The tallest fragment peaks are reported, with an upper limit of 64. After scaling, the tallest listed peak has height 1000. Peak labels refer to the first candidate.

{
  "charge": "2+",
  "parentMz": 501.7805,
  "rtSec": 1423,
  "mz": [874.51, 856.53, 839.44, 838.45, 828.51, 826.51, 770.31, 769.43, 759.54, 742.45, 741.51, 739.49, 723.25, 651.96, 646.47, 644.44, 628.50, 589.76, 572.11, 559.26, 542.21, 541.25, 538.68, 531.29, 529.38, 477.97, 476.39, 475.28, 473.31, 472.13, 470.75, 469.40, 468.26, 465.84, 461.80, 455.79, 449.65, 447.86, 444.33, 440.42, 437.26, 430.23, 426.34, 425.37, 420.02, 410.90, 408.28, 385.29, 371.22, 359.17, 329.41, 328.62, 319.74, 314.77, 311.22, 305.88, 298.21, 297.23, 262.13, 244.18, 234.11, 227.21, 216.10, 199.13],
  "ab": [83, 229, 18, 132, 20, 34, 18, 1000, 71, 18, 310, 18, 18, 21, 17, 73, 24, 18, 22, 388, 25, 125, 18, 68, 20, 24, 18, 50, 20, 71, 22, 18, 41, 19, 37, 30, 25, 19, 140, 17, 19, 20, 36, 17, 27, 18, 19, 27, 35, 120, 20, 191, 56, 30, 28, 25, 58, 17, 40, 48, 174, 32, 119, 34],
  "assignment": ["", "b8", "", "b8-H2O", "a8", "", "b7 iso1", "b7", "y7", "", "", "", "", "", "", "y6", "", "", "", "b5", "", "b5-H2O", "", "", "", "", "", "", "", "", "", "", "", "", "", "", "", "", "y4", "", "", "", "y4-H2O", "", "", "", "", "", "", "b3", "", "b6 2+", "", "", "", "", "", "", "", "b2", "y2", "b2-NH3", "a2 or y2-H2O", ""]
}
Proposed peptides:
1) SRDLSPISK (0.99)
Mods: none
Elemental formula: C42H75N13O15
From protein: Voltage-dependent calcium channel gamma-3 subunit (Cacng3, Q9JJV5)
Protein's organism: Mus musculus
Measured neutral mass: 1001.546 Da
Residues whose order the peaks leave open: S1-R2, L4-S5

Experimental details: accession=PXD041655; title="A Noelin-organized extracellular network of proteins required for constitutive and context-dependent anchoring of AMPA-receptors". The study covers Mus musculus and Rattus norvegicus. Recorded for this sample: method: Orbitrap Elite, nanoLC-MS/MS, CID top-10, positive; genotype: wild type; treatment: affinity purification with anti-GluA1-4 antibody mix. enzyme=trypsin. Fragmentation method: CID. The fragment scans are low resolution (about ±0.5 m/z).